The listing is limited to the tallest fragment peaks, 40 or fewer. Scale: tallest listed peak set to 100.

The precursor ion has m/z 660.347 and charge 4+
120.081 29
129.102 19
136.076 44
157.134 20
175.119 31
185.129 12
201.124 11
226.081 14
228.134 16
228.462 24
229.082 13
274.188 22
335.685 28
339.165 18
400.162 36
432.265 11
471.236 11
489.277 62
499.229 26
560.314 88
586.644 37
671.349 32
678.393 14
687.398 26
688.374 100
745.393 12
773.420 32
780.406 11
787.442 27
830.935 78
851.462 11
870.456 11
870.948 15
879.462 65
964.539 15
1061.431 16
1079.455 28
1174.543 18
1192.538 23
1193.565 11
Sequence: FDHVPLATPN(+0.98)GDVLIRDLNFEVR [highly likely]
Elemental formula: C119H184N32O36; Calculated mass: 2637.3551 Da; Share of listed intensity explained: 40%; Bonds covered: 9 of 22; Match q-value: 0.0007; Organism: Homo sapiens; Observed mass: 2637.359 Da; Residues whose order the peaks leave open: F1-H3, P5-A7, G11-D12, V13-E21
Interpreted peaks:
immonium F	120.081
y1+	175.119
y2+	274.188
b3+	400.162
a4+	471.236
b4+	499.229
y15+++	586.644
y11-H2O++	678.393
y11++	687.398
y13++	773.420
b7+	780.406
y14++	830.935
y15-H2O++	870.456
y15-NH3++	870.948
y15++	879.462

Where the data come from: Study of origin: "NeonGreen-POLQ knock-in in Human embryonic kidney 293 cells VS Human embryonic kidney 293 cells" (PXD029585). The sample is from Homo sapiens. Proteins were cut into peptides with trypsin. MS2 spectra: HCD, acquired on Orbitrap Exploris 480.